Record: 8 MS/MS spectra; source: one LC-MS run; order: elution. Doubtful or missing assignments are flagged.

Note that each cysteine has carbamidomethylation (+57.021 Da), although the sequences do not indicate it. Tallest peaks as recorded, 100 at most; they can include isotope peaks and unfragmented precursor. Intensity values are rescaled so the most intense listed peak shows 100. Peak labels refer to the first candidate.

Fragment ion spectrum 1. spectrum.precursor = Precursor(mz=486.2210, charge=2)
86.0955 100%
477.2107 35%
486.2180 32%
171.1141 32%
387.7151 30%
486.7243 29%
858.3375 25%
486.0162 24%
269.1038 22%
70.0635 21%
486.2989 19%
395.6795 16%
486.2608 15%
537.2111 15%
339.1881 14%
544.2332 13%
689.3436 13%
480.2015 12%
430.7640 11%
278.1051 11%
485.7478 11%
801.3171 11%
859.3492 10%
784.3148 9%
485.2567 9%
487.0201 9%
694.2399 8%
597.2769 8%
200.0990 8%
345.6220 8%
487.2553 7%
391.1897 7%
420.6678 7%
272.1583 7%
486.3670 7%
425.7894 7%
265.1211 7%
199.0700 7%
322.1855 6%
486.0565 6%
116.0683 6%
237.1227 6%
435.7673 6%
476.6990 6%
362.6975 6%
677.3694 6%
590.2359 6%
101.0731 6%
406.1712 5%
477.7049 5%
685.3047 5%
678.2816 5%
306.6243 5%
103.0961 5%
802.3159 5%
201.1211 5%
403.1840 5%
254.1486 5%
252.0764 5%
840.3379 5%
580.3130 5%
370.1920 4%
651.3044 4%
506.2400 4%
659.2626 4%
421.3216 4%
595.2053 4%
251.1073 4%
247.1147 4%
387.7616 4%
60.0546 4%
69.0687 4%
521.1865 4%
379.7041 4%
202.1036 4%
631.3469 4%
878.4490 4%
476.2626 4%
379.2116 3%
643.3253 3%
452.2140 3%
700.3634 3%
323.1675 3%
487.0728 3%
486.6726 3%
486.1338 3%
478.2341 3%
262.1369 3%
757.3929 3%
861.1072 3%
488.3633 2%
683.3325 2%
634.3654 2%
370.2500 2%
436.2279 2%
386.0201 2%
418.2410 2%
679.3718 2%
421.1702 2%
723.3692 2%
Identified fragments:
406.17	y3 +HSY
537.21	y4 +M
269.10	y4^2
801.32	y6 +TY
858.34	y7 +G
171.11	b2 +IG
272.16	b3 +T
395.68	b7^2
251.11	y2-H2O
840.34	y7-H2O
420.67	y7-H2O^2
254.15	b3-H2O
685.30	b6-H2O
477.21	precursor-H2O^2
486.22	precursor^2
86.10	imm L/I
421.17	y7-H2O^2 isotope
802.32	y6 isotope
Ranked matches:
1. IGTYMHSY [98%]
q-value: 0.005

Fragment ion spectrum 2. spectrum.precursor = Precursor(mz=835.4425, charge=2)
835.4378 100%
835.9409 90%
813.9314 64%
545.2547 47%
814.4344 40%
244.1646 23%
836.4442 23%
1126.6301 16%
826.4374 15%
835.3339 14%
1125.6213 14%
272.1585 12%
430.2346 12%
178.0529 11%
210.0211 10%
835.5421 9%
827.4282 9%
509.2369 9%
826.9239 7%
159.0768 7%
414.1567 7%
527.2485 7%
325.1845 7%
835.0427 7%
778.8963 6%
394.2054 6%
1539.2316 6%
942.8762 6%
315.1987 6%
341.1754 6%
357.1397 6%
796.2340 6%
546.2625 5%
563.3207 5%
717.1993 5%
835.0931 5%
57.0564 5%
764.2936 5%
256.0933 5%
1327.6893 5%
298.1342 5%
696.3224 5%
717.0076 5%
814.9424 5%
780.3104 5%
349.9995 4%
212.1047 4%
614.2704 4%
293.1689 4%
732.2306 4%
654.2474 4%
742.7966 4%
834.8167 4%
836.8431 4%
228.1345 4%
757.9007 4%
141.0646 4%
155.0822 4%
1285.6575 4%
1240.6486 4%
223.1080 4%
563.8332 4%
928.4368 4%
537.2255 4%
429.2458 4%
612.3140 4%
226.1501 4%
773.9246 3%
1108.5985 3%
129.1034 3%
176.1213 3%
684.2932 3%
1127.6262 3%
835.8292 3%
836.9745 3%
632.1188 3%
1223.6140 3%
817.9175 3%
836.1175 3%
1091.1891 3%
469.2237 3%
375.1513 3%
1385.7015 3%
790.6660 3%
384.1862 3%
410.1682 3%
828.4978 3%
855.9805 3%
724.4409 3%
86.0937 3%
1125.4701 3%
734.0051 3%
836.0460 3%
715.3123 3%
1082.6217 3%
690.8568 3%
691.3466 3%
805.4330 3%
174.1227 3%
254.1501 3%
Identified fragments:
244.16	y2 +PK
429.25	y4 +GQ
1125.62	y10
563.32	y10^2
1240.65	y11 +D
1327.69	y12 +S
778.90	y15^2 +GTA
272.16	b3 +LGT
430.23	b5 +AS
545.25	b6 +D
928.44	b9 +PK[Carbamyl]D
129.10	y1-H2O
724.44	y7-H2O
1108.60	y10-NH3
690.86	y13-H2O^2
691.35	y13-NH3^2
254.15	b3-H2O
325.18	b4-H2O
527.25	b6-H2O
1223.61	b12-H2O
612.31	b12-H2O^2
826.44	precursor-H2O^2
826.92	precursor-NH3^2
835.44	precursor^2
375.15	int. TASD
384.19	int. DPK[Carbamyl]
86.09	imm L/I
546.26	b6 isotope
827.43	precursor-NH3^2 isotope
835.94	precursor^2 isotope
836.44	precursor^2 2nd isotope
1126.63	y10 isotope
1127.63	y10 2nd isotope
Ranked matches:
1. LGTASDPK[Carbamyl]DTIVGQPK [65%]
2. none of these [35%]

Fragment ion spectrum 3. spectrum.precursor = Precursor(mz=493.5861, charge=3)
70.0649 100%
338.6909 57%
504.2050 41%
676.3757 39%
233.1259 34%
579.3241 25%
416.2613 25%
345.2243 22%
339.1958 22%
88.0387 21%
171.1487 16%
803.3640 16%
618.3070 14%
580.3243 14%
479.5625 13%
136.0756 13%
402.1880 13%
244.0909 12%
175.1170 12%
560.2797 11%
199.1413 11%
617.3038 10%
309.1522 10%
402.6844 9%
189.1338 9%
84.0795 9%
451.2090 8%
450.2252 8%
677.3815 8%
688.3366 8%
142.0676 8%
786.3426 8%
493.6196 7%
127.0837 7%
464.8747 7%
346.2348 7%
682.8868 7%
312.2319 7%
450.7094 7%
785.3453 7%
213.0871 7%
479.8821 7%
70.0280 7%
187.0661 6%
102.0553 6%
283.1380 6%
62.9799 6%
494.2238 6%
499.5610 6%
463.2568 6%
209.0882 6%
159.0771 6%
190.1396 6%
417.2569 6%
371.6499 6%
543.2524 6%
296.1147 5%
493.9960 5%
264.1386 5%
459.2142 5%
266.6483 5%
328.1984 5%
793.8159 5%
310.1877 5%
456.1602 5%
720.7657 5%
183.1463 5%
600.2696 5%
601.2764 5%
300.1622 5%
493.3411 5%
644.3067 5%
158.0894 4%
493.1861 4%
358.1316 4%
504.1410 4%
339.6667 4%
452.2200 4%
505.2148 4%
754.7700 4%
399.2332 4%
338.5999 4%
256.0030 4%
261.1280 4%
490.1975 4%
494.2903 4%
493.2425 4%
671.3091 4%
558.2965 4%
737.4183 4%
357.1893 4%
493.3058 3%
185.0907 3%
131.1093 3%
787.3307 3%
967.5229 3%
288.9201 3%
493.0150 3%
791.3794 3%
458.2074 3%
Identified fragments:
175.12	y1 +R
345.22	y3 +GL
416.26	y4 +A
579.32	y5 +Y
676.38	y6 +P
338.69	y6^2
300.16	b2 +[Carbamyl]-KQ
560.28	b4 +PY
617.30	b5 +G
309.15	b5^2
688.34	b6 +A
803.36	b7 +D
402.19	b7^2
450.71	b8^2 +P
158.09	y1-NH3
328.20	y3-NH3
399.23	y4-NH3
283.14	b2-NH3
543.25	b4-NH3
600.27	b5-NH3
671.31	b6-NH3
785.35	b7-H2O
786.34	b7-NH3
644.31	b12-NH3^2
185.09	int. DP-CO
213.09	int. DP
244.09	int. GAD
504.21	int. PYGAD
70.06	imm P
84.08	imm K-NH3
88.04	imm D
136.08	imm Y
339.20	y6^2 isotope
580.32	y5 isotope
677.38	y6 isotope
Ranked matches:
1. [Carbamyl]-KQPYGADPYAGLR [65%]
2. K[Carbamyl]QPYGADPYAGLR [20%]
3. none of these [15%]
Same sequence; the site is what is uncertain.

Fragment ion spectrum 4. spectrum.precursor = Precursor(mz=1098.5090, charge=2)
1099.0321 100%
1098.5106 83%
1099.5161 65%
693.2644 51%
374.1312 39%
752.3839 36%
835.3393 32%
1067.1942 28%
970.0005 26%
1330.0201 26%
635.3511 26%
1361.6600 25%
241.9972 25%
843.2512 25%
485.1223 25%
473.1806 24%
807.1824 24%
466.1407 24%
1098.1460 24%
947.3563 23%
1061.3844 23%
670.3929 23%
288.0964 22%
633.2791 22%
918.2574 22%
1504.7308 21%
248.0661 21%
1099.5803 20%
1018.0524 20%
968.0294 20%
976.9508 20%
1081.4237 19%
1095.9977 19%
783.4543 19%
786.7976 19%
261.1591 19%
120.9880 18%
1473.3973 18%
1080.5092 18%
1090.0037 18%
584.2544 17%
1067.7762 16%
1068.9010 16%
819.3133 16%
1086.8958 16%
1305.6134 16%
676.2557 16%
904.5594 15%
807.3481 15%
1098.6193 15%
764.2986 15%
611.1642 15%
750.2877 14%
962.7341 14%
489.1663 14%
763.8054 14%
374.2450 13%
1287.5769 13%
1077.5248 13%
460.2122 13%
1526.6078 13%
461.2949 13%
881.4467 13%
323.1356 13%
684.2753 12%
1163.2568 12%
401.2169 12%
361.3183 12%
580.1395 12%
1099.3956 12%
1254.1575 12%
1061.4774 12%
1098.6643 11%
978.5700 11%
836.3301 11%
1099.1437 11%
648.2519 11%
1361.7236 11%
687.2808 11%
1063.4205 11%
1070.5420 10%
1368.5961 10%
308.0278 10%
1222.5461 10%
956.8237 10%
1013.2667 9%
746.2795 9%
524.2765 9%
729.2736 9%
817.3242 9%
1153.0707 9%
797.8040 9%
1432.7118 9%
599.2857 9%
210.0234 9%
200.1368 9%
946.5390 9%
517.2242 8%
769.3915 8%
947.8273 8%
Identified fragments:
261.16	y2 +NK
374.25	y3 +I
670.39	y7
783.45	y8 +L
946.54	y9 +Y
1361.66	y13
1432.71	y14 +A
752.38	y15^2 +A
466.14	b4
693.26	b6 +NI
764.30	b7 +A
835.34	b8 +A
1526.61	b14
288.10	b3-H2O
676.26	b6-NH3
746.28	b7-H2O
817.32	b8-H2O
807.35	a8
1090.00	precursor-NH3^2
Ranked matches:
1. MSSCNIAAGDNEYLGPAAINK [85%]
2. none of these [15%]
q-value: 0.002

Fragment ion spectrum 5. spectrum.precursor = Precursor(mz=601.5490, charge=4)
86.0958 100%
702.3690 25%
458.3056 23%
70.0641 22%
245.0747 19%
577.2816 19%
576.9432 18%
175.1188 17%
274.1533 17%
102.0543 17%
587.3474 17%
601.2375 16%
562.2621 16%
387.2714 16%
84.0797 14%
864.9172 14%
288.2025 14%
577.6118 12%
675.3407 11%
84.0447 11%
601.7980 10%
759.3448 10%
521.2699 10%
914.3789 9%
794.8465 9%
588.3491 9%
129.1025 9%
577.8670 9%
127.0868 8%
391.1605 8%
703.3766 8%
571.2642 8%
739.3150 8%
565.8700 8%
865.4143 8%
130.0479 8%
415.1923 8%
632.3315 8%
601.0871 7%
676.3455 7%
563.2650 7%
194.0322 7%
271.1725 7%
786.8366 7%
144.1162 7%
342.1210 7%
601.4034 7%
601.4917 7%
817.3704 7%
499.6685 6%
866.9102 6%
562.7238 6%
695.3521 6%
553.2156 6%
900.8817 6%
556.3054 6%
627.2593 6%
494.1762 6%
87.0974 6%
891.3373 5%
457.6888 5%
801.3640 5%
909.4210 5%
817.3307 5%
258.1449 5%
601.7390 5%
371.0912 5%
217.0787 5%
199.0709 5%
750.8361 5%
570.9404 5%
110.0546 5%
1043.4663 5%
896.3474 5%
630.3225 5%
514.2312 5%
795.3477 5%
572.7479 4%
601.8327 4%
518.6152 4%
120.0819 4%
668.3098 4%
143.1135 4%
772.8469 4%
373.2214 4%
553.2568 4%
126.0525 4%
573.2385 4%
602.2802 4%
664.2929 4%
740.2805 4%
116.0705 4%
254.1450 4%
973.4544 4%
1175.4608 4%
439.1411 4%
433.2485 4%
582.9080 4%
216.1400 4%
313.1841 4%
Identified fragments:
175.12	y1 +R
288.20	y2 +I
387.27	y3 +V
458.31	y4 +A
587.35	y5 +E
702.37	y6 +D
864.92	y15^2
576.94	y15^3
562.26	b4
675.34	b5 +I
759.34	b12^2
794.85	b13^2 +A
973.45	b16^2 +LDE
271.17	y2-NH3
750.84	b12-NH3^2
245.07	int. DE
258.14	int. EK
391.16	int. FEN
70.06	imm P
84.04	imm E-H2O
84.08	imm K-NH3
86.10	imm L/I
102.05	imm E
120.08	imm F
563.27	b4 isotope
577.28	y15^3 isotope
577.61	y15^3 2nd isotope
588.35	y5 isotope
676.35	b5 isotope
703.38	y6 isotope
795.35	b13^2 isotope
865.41	y15^2 isotope
Ranked matches:
1. K[Carbamyl]FENIPDEEKDEALDEAVIR [80%]
2. [Carbamyl]-KFENIPDEEKDEALDEAVIR [5%]
3. none of these [15%]
Same sequence; the site is what is uncertain.

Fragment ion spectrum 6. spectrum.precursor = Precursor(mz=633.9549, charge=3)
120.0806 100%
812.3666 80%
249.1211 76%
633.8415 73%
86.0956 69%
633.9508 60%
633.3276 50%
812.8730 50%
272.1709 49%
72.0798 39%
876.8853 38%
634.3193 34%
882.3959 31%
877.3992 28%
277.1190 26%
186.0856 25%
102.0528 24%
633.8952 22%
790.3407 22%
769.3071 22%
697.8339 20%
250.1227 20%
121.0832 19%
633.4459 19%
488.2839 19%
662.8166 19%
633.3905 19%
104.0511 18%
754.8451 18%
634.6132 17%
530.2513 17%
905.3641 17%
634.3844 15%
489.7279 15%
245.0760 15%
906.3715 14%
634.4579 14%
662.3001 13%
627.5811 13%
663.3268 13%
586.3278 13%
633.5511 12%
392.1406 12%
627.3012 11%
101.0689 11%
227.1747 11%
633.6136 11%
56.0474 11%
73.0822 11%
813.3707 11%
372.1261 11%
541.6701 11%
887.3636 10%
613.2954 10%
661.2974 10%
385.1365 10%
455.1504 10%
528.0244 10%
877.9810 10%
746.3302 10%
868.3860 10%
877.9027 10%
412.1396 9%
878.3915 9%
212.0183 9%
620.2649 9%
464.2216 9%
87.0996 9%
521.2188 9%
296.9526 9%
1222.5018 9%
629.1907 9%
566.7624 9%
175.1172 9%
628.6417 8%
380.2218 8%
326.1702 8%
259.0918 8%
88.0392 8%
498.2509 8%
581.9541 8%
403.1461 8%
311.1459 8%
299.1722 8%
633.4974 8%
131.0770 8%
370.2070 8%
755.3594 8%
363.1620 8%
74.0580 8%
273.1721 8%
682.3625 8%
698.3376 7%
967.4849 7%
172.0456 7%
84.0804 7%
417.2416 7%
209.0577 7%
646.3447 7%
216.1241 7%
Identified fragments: -
Ranked matches: not identified

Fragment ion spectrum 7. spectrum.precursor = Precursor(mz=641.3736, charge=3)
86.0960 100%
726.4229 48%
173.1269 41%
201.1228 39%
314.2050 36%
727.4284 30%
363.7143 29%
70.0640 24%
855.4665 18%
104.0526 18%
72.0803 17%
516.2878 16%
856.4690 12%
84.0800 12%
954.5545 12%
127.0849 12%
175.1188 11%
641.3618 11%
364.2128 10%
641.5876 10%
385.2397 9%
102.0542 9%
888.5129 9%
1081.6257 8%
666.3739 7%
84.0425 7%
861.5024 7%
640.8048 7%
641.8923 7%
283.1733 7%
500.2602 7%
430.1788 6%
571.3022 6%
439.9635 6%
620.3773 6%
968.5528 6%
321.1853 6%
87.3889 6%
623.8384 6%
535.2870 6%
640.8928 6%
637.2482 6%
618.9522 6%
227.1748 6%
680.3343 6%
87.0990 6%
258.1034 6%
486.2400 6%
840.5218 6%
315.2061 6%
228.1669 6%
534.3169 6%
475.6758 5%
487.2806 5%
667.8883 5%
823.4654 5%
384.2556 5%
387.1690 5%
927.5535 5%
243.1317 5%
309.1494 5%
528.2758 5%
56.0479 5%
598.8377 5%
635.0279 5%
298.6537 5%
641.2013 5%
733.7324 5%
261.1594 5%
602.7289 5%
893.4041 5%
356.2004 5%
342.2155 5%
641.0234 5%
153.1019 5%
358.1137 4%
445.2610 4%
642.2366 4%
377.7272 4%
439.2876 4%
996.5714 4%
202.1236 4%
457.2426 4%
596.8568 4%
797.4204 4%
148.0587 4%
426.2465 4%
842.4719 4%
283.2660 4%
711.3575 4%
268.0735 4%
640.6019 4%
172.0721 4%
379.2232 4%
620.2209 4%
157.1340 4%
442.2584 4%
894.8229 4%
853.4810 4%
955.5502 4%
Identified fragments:
175.12	y1 +R
516.29	y4 +QNV
726.42	y6 +PI
363.71	y6^2
855.47	y7 +E
968.55	y8 +L
1081.63	y9 +L
861.50	y15^2
201.12	b2 +SL
314.21	b3 +I
385.24	b4 +A
442.26	b5 +G
571.30	b6 +E
954.55	b9 +VK[Carbamyl]L
534.32	b10^2 +L
598.84	b11^2 +E
667.89	y11-NH3^2
823.47	b8-H2O
173.13	a2
227.17	int. LI
243.13	int. LE
384.26	int. VK[Carbamyl]L
70.06	imm P
72.08	imm V
84.04	imm E-H2O
86.10	imm L/I
102.05	imm E
87.10	imm L/I isotope
202.12	b2 isotope
315.21	b3 isotope
364.21	y6^2 isotope
727.43	y6 isotope
856.47	y7 isotope
955.55	b9 isotope
Ranked matches:
1. SLIAGEVK[Carbamyl]LLEPIQNVR [90%]
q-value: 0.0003

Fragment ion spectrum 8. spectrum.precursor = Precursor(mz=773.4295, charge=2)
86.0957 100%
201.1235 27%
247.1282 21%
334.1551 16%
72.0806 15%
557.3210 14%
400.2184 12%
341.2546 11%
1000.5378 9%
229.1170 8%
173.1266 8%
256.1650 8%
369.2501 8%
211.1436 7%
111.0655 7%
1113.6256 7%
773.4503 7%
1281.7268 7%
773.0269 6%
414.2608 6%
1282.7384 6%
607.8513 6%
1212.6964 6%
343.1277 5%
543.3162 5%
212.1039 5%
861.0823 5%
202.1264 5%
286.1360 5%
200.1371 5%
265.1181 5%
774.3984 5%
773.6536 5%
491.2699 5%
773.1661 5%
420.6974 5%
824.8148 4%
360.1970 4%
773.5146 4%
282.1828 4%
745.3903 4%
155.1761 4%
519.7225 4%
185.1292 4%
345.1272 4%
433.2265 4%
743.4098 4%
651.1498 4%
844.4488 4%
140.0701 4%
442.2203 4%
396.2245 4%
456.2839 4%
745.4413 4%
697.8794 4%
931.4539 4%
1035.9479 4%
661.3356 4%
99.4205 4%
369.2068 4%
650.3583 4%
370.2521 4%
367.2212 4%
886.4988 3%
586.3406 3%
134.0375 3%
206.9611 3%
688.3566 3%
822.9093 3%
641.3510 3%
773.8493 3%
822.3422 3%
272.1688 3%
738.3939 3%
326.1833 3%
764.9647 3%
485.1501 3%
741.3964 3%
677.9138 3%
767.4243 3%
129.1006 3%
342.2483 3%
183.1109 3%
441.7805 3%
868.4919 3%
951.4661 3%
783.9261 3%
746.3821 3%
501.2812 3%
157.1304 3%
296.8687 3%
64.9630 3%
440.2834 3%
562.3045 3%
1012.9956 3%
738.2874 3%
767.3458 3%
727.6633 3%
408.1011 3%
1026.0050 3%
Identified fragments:
247.13	y2 +LN[Deamidated]
334.16	y3 +S
433.23	y4 +V
185.13	b2 +IA
256.17	b3 +A
369.25	b4 +I
456.28	b5 +S
886.50	b9
1000.54	b10 +N
1113.63	b11 +L
1212.70	b12 +V
229.12	y2-H2O
868.49	b9-H2O
1281.73	b13-H2O
157.13	a2
341.25	a4
440.28	int. LNLV
72.08	imm V
86.10	imm L/I
370.25	b4 isotope
1282.74	b13-H2O isotope
Ranked matches:
1. IAAISGPYLNLVSLN[Deamidated] [99%]
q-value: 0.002

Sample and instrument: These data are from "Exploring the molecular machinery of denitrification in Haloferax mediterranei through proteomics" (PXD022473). Species sampled: Haloferax mediterranei ATCC 33500. Sample details: strain: R-4 (ATCC 33500); material: membrane fraction (detergent micelles); genotype: wild type; treatment: anaerobic with 50 mM nitrate (denitrifying); time: 6 days anaerobic incubation; medium: 20% salt water with 0.5% yeast extract; extract: Triton X-100 solubilised membrane proteins; method: reversed-phase peptide LC, positive ESI QTOF, Auto MS/MS. Digestion of the proteins employed trypsin. Ion dissociation was performed by CID.